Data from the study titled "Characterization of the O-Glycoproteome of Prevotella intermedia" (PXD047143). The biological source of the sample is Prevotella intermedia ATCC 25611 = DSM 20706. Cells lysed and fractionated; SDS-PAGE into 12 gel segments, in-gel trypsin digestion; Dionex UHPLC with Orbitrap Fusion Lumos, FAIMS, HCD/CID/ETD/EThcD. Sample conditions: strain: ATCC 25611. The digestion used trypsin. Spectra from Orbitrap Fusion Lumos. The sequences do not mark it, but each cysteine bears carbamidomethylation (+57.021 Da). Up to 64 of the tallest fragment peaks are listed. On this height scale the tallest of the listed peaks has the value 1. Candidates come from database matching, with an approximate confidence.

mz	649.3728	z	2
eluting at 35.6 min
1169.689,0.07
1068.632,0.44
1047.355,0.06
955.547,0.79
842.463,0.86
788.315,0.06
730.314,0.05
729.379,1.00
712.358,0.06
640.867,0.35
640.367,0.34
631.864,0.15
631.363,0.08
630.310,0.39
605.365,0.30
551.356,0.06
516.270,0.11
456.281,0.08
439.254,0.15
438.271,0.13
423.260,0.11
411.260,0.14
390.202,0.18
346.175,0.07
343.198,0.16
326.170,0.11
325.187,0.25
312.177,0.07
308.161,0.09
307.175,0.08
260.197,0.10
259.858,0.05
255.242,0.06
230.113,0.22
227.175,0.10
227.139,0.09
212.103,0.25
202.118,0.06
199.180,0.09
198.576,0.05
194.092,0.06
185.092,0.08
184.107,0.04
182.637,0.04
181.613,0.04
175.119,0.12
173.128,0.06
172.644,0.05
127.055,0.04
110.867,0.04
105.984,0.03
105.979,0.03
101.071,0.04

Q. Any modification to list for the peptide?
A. No, nothing to report.

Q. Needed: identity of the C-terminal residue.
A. The residue is arginine (R).

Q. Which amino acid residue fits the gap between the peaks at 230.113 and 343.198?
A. The peaks are 113.085 apart, matching leucine or isoleucine (L/I) with residue mass 113.084.

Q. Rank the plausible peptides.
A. QTILIVNGFHR
Confidence: 0.99
Could also be: n/a

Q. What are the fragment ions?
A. a1 (101.07), y1 (175.12), int IL-28 (199.18), a2 (202.12), b2-18 (212.10), int IL (227.18), b2 (230.11), y2 (312.18), b3-18 (325.19), b3-17 (326.17), b3 (343.20), b4-18 (438.27), b4-17 (439.25), b4 (456.28), y4 (516.27), b5-18 (551.36), y5 (630.31), precursor-18^2 (640.37), precursor-18^2+i (640.87), y6-17 (712.36), y6 (729.38), y7 (842.46), y8 (955.55), y9 (1068.63), y10 (1169.69)